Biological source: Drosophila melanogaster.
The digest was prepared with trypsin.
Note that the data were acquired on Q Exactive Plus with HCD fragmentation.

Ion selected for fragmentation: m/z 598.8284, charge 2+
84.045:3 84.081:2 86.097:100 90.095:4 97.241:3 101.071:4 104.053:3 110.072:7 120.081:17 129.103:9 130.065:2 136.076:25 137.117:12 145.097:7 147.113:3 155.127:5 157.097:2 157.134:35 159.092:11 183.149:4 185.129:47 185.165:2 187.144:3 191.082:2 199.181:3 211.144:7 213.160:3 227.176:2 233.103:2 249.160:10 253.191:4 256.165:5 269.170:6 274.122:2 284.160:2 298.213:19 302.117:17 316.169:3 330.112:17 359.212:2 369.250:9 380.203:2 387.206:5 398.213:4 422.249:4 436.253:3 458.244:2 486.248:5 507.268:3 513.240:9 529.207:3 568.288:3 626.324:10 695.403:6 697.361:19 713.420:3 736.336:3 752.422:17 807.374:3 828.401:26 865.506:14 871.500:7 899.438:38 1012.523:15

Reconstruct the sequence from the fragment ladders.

The precursor, m/z 598.8284 with charge state 2+, has neutral mass 1195.642 Da.

y series, C-terminal end first, starting from the mass of water plus a proton (19.018):
y1 155.127: +136.109 = K(+8.01)
y2 269.170: +114.043 = N
y3 398.213: +129.043 = E
y4 513.240: +115.027 = D
y5 626.324: +113.084 = L/I
y6 697.361: +71.037 = A
y7 828.401: +131.040 = M
y8 899.438: +71.037 = A
y9 1012.523: +113.085 = L/I
End of the y ladder to MH+: 184.13 = a gap, perhaps A + L/I

b series, read from the N-terminus, beginning at a proton (1.007):
b2 185.129: +184.122 = a gap, perhaps A + L/I
b3 298.213: +113.084 = L/I
b4 369.250: +71.037 = A

Partial sequence: [gap 184.122]LAMALDENK[Label:13C(6)15N(2)]. L = Leu or Ile.

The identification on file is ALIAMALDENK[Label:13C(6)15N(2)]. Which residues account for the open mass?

AL accounts for the 184.122 gap (calc. 184.121).
The peptide's calculated mass is 1195.636 Da.

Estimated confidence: 0.99
Peak labels: y1 at 155.13, y2 at 269.17, y3 at 398.21, y4 at 513.24, y5 at 626.32, y6 at 697.36, y7 at 828.40, y8 at 899.44, y9 at 1012.52, b2 at 185.13, b3 at 298.21, b4 at 369.25, y1-H2O at 137.12, y3-H2O at 380.20, a2 at 157.13, int. LI-CO at 199.18, int. LI at 227.18, int. AMA at 274.12, int. IAM at 316.17, int. IAMA at 387.21, immonium E-H2O at 84.05, immonium L/I at 86.10, immonium M at 104.05